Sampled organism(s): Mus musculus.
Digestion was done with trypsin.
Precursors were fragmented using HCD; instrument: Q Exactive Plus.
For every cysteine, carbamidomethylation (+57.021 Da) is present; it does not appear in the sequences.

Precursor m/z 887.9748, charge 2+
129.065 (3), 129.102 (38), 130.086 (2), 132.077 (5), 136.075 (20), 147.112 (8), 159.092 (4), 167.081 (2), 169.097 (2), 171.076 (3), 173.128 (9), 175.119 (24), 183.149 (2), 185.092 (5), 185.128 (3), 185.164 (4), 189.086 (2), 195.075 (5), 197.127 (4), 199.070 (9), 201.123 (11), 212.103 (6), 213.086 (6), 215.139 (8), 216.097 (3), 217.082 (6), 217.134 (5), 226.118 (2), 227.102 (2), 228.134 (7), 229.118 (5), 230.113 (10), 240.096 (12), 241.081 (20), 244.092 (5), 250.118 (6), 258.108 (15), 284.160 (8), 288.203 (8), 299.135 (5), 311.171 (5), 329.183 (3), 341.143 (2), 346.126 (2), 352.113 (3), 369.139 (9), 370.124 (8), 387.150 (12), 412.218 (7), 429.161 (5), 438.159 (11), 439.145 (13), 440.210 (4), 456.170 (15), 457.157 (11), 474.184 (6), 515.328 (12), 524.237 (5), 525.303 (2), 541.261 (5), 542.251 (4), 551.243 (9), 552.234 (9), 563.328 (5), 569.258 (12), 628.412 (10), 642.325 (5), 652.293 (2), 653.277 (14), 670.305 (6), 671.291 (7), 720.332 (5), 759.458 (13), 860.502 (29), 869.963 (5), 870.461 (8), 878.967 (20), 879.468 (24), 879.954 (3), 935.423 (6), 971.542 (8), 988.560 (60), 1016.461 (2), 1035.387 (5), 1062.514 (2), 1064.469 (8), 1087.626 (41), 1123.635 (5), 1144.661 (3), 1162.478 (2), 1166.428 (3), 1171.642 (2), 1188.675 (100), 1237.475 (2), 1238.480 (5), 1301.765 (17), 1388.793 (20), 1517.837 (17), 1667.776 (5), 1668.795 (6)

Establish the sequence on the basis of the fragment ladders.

Given a precursor m/z of 887.9748 and a charge of 2+, the neutral mass equals 1773.935 Da.

y series read C-terminus first; origin at water plus a proton (19.018):
y1 175.119: +156.101 = R
y2 288.203: +113.084 = L/I
y4 515.328: +227.125 = a gap, perhaps A + R, or L/I + N, or Q + V
y5 628.412: +113.084 = L/I
y6 759.458: +131.046 = M
y7 860.502: +101.044 = T
y8 988.560: +128.058 = Q
y9 1087.626: +99.066 = V
y10 1188.675: +101.049 = T
y11 1301.765: +113.090 = L/I
y12 1388.793: +87.028 = S
y13 1517.837: +129.044 = E
From the last y ion up to MH+: 257.11 = a gap, perhaps A + W, or E + Q

b-ion ladder, read starting at the N-terminus, from a single proton (1.007):
b2 258.108: +257.101 = a gap, perhaps A + W, or C(+57.02) + P, or E + Q
b3 387.150: +129.042 = E
b4 474.184: +87.034 = S

Result: <257.101>ESLTVQTML<227.125>LR, incomplete where a mass is shown. Each L may be isoleucine.

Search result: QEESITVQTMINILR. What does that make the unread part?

257.101: QE, 257.101 by calculation
227.125: NI, 227.127 by calculation
Total: 1773.929 Da calculated, 1773.935 Da from the precursor.

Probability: 0.99
Fragment matches:
| m/z | ion |
|---|---|
| 173.128 | int SI-CO |
| 175.119 | y(1) |
| 189.086 | int ES-CO |
| 197.127 | int IT-H2O |
| 199.070 | int ES-H2O |
| 201.123 | int SI |
| 215.139 | int IT |
| 217.082 | int ES |
| 228.134 | int VQ |
| 230.113 | a(2) |
| 240.096 | b(2)-H2O |
| 241.081 | b(2)-NH3 |
| 258.108 | b(2) |
| 288.203 | y(2) |
| 311.171 | int TVQ-H2O |
| 329.183 | int TVQ |
| 346.126 | int EES |
| 369.139 | b(3)-H2O |
| 370.124 | b(3)-NH3 |
| 387.150 | b(3) |
| 456.170 | b(4)-H2O |
| 457.157 | b(4)-NH3 |
| 474.184 | b(4) |
| 515.328 | y(4) |
| 569.258 | b(5)-H2O |
| 628.412 | y(5) |
| 670.305 | b(6)-H2O |
| 671.291 | b(6)-NH3 |
| 759.458 | y(6) |
| 860.502 | y(7) |
| 878.967 | precursor-H2O^2+ |
| 879.468 | precursor-H2O^2+ isotope |
| 971.542 | y(8)-NH3 |
| 988.560 | y(8) |
| 1087.626 | y(9) |
| 1171.642 | y(10)-NH3 |
| 1188.675 | y(10) |
| 1301.765 | y(11) |
| 1388.793 | y(12) |
| 1517.837 | y(13) |